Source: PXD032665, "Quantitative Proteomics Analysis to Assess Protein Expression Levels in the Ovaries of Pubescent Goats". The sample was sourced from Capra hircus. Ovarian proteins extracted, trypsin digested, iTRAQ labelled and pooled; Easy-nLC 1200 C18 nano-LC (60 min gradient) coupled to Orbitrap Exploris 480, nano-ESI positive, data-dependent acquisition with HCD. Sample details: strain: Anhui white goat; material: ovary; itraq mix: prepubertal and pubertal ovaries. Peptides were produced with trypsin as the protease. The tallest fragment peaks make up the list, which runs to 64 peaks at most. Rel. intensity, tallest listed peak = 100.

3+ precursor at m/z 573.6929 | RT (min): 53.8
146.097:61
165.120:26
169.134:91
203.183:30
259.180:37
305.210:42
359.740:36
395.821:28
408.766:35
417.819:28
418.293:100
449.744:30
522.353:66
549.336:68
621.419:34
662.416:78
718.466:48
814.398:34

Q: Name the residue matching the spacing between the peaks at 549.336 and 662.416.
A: Gap: 113.080 | Match: leucine or isoleucine (L/I) | Residue mass: 113.084

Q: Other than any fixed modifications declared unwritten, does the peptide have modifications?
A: Yes. Modification(s): an iTRAQ 8-plex tag on the N-terminus and an iTRAQ 8-plex tag on K10.

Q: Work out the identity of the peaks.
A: 305.210 = cleaved tag | 359.740 = y4++ | 418.293 = b1 | 522.353 = y2 | 549.336 = b2 | 621.419 = y3 | 662.416 = b3 | 718.466 = y4

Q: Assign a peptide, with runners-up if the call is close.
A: [+304.2054]-IMLLEPPVAK[+304.2054] - 0.99

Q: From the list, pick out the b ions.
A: b1, b2 and b3.

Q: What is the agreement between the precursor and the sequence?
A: Using the theoretical m/z of 573.6948, one obtains an error of -3.3 ppm.